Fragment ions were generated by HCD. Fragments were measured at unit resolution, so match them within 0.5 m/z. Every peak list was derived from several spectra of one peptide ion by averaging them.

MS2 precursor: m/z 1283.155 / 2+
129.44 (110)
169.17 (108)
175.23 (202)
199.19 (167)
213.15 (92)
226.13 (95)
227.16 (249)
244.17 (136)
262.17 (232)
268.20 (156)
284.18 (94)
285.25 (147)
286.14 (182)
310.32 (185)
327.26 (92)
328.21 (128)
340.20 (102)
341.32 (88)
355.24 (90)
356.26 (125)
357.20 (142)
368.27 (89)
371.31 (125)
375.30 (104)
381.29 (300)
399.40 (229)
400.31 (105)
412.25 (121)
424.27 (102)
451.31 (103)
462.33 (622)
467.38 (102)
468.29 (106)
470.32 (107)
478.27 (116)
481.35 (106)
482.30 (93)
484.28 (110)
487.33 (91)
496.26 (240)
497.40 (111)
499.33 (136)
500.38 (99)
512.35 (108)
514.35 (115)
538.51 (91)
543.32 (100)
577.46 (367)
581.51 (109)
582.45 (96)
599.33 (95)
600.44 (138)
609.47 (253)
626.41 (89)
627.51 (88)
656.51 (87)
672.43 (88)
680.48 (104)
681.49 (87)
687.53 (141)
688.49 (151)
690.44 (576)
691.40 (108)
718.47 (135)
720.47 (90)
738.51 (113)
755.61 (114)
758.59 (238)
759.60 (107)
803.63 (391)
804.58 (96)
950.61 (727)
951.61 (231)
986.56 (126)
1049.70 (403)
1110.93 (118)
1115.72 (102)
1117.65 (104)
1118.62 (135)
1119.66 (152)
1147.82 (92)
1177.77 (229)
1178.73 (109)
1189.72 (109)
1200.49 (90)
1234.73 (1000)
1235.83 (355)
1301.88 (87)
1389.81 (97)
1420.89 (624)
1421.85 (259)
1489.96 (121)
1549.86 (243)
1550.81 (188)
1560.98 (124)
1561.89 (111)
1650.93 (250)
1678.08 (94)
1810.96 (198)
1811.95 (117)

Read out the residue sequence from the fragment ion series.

The precursor m/z of 1283.155 at charge 2+ translates to a neutral mass of 2564.295 Da.

y series, C-terminal residue first, counted from water plus a proton (19.018):
y1 175.23: +156.21 = R
y2 262.17: +86.94 = S
y3 375.30: +113.13 = L/I
y4 462.33: +87.03 = S
y5 577.46: +115.13 = D
y6 690.44: +112.98 = L/I
y7 803.63: +113.19 = L/I
y8 950.61: +146.98 = F
y9 1049.70: +99.09 = V
y10 1177.77: +128.07 = K/Q
y11 1234.73: +56.96 = G
y12 1420.89: +186.16 = W
y13 1549.86: +128.97 = E
y14 1650.93: +101.07 = T
y ion 1810.96: +160.03 = a gap consistent with C + G
What is left from the last y ion to MH+: 754.34 = residues left unassigned

b series, N-terminal end first, starting from the mass of a proton (1.007):
b2 227.16: +226.15 = a gap consistent with E + P, or L/I + L/I
b3 328.21: +101.05 = T
b4 399.40: +71.19 = A
b5 512.35: +112.95 = L/I
b6 626.41: +114.06 = N
b7 755.61: +129.20 = E

Together the steps give [gap 226.15]TALNE[gap 160.03]TEWG(K/Q)VFLLDSLSR, with each open stretch written as its mass. Read L as L or I.

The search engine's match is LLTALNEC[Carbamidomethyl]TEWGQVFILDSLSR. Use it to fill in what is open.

LL weighs 226.168, for the gap of 226.15.
C[Carbamidomethyl] weighs 160.031, for the gap of 160.03.
Calculated mass 2564.294 Da; observed 2564.295 Da.

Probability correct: 0.99
Ions assigned: y1 = 175.23, a2 = 199.19, b2 = 227.16, y2-H2O = 244.17, y2 = 262.17, b3-H2O = 310.32, b3 = 328.21, a4 = 371.31, y3 = 375.30, b4-H2O = 381.29, b4 = 399.40, y4 = 462.33, b5 = 512.35, y5 = 577.46, b6-NH3 = 609.47, b6 = 626.41, y6-H2O = 672.43, y6 = 690.44, y6+i = 691.40, b7-NH3 = 738.51, b7 = 755.61, y7 = 803.63, y7+i = 804.58, y8 = 950.61, y8+i = 951.61, y9 = 1049.70, a10 = 1117.65, y19(2+) = 1119.66, y10 = 1177.77, y10+i = 1178.73, y11 = 1234.73, y11+i = 1235.83, y12 = 1420.89, y12+i = 1421.85, y13 = 1549.86, y13+i = 1550.81, y14 = 1650.93, y15 = 1810.96, y15+i = 1811.95